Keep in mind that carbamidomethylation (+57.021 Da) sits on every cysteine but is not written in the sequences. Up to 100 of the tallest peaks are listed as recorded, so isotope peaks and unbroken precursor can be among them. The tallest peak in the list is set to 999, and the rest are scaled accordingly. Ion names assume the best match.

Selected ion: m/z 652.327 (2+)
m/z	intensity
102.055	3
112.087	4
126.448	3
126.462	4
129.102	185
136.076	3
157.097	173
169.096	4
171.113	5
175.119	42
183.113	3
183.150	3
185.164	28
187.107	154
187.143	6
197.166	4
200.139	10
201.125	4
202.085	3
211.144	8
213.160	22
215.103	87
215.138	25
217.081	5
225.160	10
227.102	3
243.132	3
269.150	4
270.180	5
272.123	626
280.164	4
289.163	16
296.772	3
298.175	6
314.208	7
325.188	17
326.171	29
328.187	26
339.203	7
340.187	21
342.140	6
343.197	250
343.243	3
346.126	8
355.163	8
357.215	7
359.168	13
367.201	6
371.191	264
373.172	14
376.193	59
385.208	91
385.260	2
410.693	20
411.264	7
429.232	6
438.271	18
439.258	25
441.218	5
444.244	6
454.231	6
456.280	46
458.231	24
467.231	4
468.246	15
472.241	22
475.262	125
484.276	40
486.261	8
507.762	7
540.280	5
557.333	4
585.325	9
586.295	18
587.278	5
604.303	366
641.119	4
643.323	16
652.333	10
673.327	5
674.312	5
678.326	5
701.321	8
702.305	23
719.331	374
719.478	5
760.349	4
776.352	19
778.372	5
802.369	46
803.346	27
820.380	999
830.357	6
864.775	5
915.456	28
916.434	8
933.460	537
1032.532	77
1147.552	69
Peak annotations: y1 at 175.119, y2 at 289.163, y3 at 376.193, y4 at 475.262, y5 at 604.303, y6 at 719.331, y7 at 820.380, y7^2 at 410.693, y8 at 933.460, y8^2 at 467.231, y9 at 1032.532, y10 at 1147.552, b2 at 157.097, b3 at 272.123, b4 at 371.191, b5 at 484.276, b6 at 585.325, y3-17 at 359.168, y4-17 at 458.231, y5-18 at 586.295, y5-17 at 587.278, y6-18 at 701.321, y6-17 at 702.305, y7-18 at 802.369, y7-17 at 803.346, y8-18 at 915.456, y8-17 at 916.434, y9-18^2 at 507.762, a2 at 129.102, a4 at 343.197, a5 at 456.280, a6 at 557.333, precursor-18^2 at 643.323, int. VS-18 at 169.096, int. VI-28 at 185.164, int. VS at 187.107, int. IT-28 at 187.143, int. VI at 213.160, int. VD at 215.103, int. IT at 215.138, int. TN(deam) at 217.081, int. VIT at 314.208, int. DVI at 328.187, int. TN(deam)E at 346.126, int. DVIT at 429.232, Imm-E at 102.055, Imm-R-17 at 112.087
Call: GVDVITN(deam)EVSNR - 0.99
Chemical formula: C53H90N16O22; Monoisotopic mass: 1302.6416 Da; Intensity explained: 91%; Backbone bonds with an ion: 10 of 11; Protein: Heat shock protein Hsp88 (SMACR_01721, A0A8S8ZYJ1); Position in protein: 22-33

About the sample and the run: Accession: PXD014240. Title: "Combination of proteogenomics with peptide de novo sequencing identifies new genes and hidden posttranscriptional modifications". Sampled organism(s): Sordaria macrospora. Recorded for this sample: strain: R19027 (wild type); genotype: wild type; genome: PRJNA391581; material: mycelium; time: 7 days; medium: BMM liquid medium; method: trypsin digestion, pH 8. Proteins were digested with trypsin.